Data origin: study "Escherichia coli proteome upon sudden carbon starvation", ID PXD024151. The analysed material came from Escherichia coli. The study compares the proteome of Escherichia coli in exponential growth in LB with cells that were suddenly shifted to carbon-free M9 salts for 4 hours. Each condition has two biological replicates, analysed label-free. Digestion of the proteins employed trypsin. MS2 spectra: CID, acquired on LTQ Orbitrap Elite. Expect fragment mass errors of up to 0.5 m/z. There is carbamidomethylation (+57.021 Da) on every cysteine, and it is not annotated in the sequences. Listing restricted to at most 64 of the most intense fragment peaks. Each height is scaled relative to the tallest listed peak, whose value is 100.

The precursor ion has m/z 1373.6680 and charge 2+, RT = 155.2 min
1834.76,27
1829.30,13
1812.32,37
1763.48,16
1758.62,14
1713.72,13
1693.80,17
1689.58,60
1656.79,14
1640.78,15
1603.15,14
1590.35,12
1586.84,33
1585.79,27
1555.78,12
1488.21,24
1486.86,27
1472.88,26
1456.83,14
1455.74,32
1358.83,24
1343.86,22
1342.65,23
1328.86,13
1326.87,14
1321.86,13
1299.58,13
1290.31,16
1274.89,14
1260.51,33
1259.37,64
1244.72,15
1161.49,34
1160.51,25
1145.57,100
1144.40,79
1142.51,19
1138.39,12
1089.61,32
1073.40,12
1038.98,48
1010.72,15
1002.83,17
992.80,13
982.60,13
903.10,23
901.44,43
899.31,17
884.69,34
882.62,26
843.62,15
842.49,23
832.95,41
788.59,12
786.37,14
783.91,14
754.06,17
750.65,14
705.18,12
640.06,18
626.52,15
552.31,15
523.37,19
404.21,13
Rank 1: no confident match
Measured neutral mass: 2745.321 Da